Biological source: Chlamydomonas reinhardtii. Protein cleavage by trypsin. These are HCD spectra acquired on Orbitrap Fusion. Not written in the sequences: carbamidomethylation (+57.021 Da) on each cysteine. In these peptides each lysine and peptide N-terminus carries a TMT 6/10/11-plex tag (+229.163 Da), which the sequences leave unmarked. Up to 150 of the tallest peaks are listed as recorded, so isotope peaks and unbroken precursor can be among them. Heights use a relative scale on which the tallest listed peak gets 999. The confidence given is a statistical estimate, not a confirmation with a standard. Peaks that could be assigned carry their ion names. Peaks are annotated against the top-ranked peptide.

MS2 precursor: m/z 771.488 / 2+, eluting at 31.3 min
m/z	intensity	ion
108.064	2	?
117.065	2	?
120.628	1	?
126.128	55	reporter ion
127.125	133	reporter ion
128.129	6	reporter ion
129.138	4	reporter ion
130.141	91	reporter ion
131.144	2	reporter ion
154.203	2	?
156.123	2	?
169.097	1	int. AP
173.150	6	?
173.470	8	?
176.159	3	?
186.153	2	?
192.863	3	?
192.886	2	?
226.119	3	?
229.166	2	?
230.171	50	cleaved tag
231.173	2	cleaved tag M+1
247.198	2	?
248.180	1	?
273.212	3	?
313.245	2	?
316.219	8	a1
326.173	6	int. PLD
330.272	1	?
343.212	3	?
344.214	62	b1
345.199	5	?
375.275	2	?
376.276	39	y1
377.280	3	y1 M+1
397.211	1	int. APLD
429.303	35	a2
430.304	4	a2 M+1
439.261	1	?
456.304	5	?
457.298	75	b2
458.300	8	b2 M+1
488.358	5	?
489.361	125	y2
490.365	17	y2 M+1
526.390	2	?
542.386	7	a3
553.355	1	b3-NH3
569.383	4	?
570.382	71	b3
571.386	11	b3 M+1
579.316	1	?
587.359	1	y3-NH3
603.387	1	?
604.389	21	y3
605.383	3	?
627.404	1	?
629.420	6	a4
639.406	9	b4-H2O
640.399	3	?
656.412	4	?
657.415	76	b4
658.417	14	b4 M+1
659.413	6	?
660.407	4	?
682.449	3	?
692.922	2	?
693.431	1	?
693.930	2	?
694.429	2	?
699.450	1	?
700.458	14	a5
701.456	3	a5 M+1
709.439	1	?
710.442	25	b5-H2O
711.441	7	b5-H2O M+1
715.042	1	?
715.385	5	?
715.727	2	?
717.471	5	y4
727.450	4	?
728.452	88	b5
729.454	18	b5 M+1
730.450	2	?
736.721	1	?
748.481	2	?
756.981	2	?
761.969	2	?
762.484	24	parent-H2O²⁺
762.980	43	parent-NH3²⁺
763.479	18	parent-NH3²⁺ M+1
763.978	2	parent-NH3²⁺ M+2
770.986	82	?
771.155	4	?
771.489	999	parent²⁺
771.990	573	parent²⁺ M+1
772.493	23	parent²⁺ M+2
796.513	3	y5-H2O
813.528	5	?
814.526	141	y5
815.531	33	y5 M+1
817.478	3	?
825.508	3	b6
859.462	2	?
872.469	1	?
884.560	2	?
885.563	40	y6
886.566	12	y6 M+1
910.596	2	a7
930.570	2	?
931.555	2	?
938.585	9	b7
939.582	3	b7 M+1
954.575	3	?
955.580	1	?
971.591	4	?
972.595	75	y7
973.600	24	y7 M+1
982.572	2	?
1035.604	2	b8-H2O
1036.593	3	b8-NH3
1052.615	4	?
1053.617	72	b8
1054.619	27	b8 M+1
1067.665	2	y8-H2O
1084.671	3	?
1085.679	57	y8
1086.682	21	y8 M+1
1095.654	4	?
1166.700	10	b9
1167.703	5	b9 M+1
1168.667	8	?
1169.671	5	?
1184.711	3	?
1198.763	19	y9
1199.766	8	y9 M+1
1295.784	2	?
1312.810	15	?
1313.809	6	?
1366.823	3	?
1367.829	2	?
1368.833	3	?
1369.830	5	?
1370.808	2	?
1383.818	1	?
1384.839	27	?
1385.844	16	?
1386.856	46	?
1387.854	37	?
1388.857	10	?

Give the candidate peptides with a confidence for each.
NILSAPLDLK [secure, 99%]

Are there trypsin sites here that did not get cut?
Count: 0.

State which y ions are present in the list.
y1, y2, y3, y4, y5, y6, y7, y8 and y9.

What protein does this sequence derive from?
Calcium-dependent protein kinase (CHLRE_19g750597v5, A0A2K3CND8), residues 245 to 254.

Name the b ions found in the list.
b1, b2, b3, b4, b5, b6, b7, b8 and b9.